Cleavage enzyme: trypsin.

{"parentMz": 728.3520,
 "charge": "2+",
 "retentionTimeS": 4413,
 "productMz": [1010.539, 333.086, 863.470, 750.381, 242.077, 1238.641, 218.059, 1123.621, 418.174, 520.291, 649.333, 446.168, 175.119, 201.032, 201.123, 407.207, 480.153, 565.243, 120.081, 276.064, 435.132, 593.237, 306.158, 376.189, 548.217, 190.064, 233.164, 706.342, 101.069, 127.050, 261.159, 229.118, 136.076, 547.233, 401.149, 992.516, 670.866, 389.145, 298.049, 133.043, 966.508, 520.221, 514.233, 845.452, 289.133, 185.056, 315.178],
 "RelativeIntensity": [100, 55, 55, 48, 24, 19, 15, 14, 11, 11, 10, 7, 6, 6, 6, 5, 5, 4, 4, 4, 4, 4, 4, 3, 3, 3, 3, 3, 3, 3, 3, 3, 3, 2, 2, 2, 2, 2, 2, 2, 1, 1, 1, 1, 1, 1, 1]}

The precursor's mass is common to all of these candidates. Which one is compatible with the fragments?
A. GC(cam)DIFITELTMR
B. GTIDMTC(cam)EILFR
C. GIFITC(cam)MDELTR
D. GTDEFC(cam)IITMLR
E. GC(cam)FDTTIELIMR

The peptide is GC(cam)DIFITELTMR (A). Matched b and y fragment ions: 14 for A, 1 for B, 1 for C, 2 for D and 5 for E.

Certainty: secure, 99%
Peak assignments: y8 at 1010.539; b3 at 333.086; y7 at 863.470; y6 at 750.381; y10 at 1238.641; b2 at 218.059; y9 at 1123.621; a4 at 418.174; y4 at 520.291; y5 at 649.333; b4 at 446.168; y1 at 175.119; internal-DI-28 at 201.123; y3 at 407.207; a5 at 565.243; F immonium at 120.081; internal-C(cam)D at 276.064; b5 at 593.237; y2 at 306.158; internal-DIF at 376.189; a2 at 190.064; internal-IF-28 at 233.164; internal-IF at 261.159; internal-DI at 229.118; y8-18 at 992.516; internal-C(cam)DI at 389.145; C(cam) immonium at 133.043; y7-18 at 845.452; y2-17 at 289.133